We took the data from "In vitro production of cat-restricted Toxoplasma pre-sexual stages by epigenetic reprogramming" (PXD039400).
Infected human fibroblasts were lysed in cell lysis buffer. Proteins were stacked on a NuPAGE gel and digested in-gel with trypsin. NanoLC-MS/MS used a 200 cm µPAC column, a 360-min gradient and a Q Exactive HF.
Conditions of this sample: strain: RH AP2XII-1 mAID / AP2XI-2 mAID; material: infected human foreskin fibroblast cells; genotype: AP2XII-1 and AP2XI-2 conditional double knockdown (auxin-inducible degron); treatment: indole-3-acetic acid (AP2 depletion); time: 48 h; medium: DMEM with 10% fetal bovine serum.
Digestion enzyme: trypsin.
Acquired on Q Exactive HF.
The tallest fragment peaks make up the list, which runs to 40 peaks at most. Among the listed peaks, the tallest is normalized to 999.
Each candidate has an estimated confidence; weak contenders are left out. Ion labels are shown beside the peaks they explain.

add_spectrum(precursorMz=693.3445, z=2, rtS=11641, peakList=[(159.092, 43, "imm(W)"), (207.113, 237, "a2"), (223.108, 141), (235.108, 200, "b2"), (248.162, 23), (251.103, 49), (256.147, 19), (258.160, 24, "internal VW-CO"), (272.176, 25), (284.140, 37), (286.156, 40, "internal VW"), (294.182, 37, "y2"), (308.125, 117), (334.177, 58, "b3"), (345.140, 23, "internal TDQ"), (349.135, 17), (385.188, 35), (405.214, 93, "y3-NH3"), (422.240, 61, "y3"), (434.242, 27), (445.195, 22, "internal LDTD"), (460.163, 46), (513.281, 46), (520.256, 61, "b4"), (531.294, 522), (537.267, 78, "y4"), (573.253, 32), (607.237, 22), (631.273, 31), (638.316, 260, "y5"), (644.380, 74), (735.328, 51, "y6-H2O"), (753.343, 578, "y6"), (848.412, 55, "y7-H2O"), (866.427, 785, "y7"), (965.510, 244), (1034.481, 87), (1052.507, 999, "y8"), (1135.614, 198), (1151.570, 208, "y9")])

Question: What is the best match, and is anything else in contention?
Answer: SFVWLDTDQFK, 99%

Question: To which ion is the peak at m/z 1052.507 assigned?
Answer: The annotation at m/z 1052.507 is y8, which stands for the last 8 residues (WLDTDQFK), charge 1+.

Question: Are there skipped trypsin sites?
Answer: Missed cleavages: none.

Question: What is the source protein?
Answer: Protein disulfide-isomerase (BN1205_009420, A0A0F7UU04, Toxoplasma gondii), residues 274 to 284.